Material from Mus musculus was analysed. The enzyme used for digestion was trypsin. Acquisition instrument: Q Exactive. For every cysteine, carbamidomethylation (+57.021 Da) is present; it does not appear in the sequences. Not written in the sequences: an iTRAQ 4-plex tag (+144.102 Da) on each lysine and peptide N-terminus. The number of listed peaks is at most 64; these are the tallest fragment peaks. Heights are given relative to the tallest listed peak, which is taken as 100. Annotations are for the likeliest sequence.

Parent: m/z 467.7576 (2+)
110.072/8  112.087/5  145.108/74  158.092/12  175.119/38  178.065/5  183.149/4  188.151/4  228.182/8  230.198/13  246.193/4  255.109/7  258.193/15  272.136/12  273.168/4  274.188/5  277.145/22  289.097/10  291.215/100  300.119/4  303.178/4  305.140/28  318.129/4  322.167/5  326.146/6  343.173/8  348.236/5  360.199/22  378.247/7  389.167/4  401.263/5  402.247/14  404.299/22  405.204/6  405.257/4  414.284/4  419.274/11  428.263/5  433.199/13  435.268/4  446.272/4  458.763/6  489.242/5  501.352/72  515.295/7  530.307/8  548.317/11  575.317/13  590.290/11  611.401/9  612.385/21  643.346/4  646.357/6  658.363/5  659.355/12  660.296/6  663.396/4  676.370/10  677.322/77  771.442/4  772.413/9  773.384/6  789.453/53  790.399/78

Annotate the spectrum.
imm R-NH3 112.087, intact tag 145.108, y1-NH3 158.092, y1 175.119, a1 230.198, b1 258.193, y2-NH3 272.136, internal-STE-H2O 300.119, internal-STE 318.129, y3-NH3 343.173, y3 360.199, internal-STEA 389.167, b3-H2O 428.263, b3 446.272, y4 489.242, b4 575.317, y5 590.290, b5 646.357, y6-NH3 660.296, y6 677.322

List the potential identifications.
ISTEANR - confident

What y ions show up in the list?
y1, y3, y4, y5 and y6.

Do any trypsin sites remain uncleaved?
Missed cleavages: none.

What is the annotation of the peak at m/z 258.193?
m/z 258.193 is assigned as b1, that is, the first residue (I), charge 1+.

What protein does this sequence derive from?
Protein XRP2 (Rp2, Q9EPK2), residues 209 to 215.